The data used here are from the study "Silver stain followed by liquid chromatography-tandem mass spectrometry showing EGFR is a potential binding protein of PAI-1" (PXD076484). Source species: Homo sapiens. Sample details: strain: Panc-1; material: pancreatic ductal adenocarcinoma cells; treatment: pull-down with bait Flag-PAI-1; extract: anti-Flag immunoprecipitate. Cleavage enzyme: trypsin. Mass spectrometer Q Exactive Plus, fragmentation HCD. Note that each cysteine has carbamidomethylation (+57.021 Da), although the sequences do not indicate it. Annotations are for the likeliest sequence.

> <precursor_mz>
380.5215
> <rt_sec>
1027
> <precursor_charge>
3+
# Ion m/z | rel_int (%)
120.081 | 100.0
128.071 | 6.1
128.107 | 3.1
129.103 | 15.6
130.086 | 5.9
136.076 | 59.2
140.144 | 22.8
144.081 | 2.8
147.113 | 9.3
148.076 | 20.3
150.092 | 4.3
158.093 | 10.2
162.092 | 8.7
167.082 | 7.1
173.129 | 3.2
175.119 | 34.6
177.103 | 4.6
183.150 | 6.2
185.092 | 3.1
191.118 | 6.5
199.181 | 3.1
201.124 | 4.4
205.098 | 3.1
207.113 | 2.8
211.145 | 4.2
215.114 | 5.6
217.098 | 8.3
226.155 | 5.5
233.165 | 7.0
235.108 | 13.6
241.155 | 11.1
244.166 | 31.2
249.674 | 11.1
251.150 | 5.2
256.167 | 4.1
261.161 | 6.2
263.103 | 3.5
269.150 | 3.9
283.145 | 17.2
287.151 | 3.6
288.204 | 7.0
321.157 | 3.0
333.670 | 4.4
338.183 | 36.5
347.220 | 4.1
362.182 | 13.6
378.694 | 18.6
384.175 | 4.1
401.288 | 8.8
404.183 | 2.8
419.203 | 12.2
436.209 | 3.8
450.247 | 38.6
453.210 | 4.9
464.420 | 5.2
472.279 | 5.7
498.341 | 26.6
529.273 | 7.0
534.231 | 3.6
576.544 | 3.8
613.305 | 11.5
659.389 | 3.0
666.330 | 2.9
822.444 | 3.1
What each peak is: 120.08 = imm. F, 136.08 = imm. Y, 158.09 = y1-NH3, 175.12 = y1, 235.11 = internal-DF-CO, 241.16 = a2, 263.10 = internal-DF, 269.15 = b2, 321.16 = y2-NH3, 338.18 = y2, 378.69 = y5^2+, 384.18 = b3, 419.20 = internal-DFR, 436.21 = y6^2+, 453.21 = y3, 534.23 = internal-DFRD
Leading candidate: (+26.02)-LEDFRDYR (90%)
Calculated monoisotopic mass: 1138.5407 Da; Precursor mass error: +1.7 ppm; Bond coverage: 5 of 7; Residues the ladder does not order: L1-E2, F4-R5